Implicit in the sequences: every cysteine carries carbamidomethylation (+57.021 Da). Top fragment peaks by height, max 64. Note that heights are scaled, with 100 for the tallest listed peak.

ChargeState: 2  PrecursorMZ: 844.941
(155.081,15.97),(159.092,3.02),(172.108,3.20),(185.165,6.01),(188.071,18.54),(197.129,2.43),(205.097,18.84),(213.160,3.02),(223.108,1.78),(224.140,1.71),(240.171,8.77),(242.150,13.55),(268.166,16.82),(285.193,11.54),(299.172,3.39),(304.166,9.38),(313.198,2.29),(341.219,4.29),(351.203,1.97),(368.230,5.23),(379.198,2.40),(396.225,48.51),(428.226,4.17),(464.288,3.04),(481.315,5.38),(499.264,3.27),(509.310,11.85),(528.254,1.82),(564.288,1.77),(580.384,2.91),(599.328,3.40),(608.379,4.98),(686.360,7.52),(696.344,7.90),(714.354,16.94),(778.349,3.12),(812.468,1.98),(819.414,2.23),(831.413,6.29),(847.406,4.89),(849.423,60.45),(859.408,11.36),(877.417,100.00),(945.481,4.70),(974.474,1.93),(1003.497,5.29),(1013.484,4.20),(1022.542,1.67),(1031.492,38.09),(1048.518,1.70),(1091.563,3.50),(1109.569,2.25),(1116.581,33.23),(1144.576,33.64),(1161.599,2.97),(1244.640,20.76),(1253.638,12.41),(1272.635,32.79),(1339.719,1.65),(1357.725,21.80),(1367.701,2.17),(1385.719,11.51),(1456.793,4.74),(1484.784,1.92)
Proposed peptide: VGRDAQSYPGLQLVW 99%
Formula: C77H117N21O22
Calculated monoisotopic mass: 1687.8682 Da
Explained intensity: 83%
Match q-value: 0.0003
From protein: Peptidase M16 N-terminal domain-containing protein (ucr-2.3, Q9TZ33)
Residues: 70-84
Species: Caenorhabditis elegans
Observed mass: 1687.867 Da
Residues the ladder does not order: V1-R3, Q6-S7
Peak labels: b8 877.417, a8 849.423, int(PGLQ) 396.225, b10 1031.492, b11 1144.576, a11 1116.581, b12 1272.635, a13 1357.725, y11-NH3 1244.640, y1 205.097, b7 714.354, int(PGL) 268.166, int(PG) 155.081, int(LQ) 242.150, int(PGLQL) 509.310, b13 1385.719, b8-H2O 859.408, y2 304.166, b7-H2O 696.344, a7 686.360, int(LV-CO) 185.165, a10 1003.497, int(PGLQLV) 608.379, a14 1456.793, int(QLV) 341.219, b10-H2O 1013.484, b4 428.226, int(GLQ) 299.172, b5 499.264, int(LV) 213.160, imm. W 159.092, b3 313.198, b13-H2O 1367.701, y7 812.468, b9 974.474, b14 1484.784

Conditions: Organism: Caenorhabditis elegans. The study asks whether the disordered C-terminal domain of the synaptonemal complex protein SYP-4 carries phosphorylation sites that regulate meiotic crossovers in C. elegans. HA-tagged SYP-4 was immunoprecipitated from meiotic nuclei of synchronised young adults (three biological replicates; two trypsin-digested, one chymotrypsin-digested) and analysed for phosphosites. There are no treatment or genotype comparisons. Sample details: strain: syp-4::ha(ie29); gfp::cosa-1(meIs8); genotype: HA-tagged SYP-4, GFP-tagged COSA-1; material: meiotic nuclei from germline; time: young adult (48 hours after L1); medium: peptone-enriched nematode growth medium with E. coli OP50; treatment: bait: anti-HA antibody (SYP-4::HA); extract: anti-HA immunoprecipitation, in-gel digestion. Cleavage enzyme: chymotrypsin.